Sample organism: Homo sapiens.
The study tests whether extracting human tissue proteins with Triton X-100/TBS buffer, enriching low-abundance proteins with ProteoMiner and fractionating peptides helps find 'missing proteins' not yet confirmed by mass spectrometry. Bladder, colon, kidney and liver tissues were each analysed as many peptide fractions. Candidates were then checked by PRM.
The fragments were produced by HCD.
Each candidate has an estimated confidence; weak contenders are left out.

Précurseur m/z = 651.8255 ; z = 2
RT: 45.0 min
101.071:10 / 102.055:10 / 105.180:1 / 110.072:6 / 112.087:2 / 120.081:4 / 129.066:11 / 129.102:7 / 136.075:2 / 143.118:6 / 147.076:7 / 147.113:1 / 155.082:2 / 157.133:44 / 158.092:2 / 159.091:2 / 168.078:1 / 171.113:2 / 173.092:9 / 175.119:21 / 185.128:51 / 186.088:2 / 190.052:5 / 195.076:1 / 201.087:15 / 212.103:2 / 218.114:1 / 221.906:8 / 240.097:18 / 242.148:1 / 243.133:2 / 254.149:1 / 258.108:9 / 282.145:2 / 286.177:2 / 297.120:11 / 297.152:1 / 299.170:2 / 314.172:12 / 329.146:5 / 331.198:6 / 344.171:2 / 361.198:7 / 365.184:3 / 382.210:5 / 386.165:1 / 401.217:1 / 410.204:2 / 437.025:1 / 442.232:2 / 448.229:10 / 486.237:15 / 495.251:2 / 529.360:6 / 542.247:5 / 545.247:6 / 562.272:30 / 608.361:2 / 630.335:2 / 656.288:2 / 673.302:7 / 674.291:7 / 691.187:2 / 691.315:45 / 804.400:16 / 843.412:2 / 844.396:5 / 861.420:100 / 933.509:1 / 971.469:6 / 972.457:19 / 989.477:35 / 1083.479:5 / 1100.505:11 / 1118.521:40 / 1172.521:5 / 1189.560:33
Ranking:
1) IAEQGLENSWR [high, 99%]
PTMs: none; Precursor error: +0.0 ppm; Matched intensity: 83%; Protein: Alanine--glyoxylate aminotransferase (AGXT, P21549); Position in protein: 279-289; Observed mass: 1301.636 Da; Stretches of unproven order: none
Ions assigned:
| m/z | ion |
|---|---|
| 101.07 | immonium Q |
| 102.06 | immonium E |
| 112.09 | immonium R-NH3 |
| 143.12 | internal GL-CO |
| 157.13 | a2 |
| 158.09 | y1-NH3 |
| 159.09 | immonium W |
| 171.11 | internal GL |
| 173.09 | internal AE-CO |
| 175.12 | y1 |
| 185.13 | b2 |
| 186.09 | internal QG |
| 201.09 | internal AE |
| 240.10 | internal EQ-H2O |
| 243.13 | internal LE |
| 258.11 | internal EQ |
| 286.18 | a3 |
| 299.17 | internal QGL |
| 314.17 | b3 |
| 329.15 | internal AEQ |
| 344.17 | y2-NH3 |
| 361.20 | y2 |
| 386.17 | internal AEQG |
| 442.23 | b4 |
| 448.23 | y3 |
| 486.24 | y8-H2O++ |
| 545.25 | y4-NH3 |
| 562.27 | y4 |
| 673.30 | y5-H2O |
| 674.29 | y5-NH3 |
| 691.32 | y5 |
| 804.40 | y6 |
| 843.41 | y7-H2O |
| 844.40 | y7-NH3 |
| 861.42 | y7 |
| 971.47 | y8-H2O |
| 972.46 | y8-NH3 |
| 989.48 | y8 |
| 1100.51 | y9-H2O |
| 1118.52 | y9 |
| 1189.56 | y10 |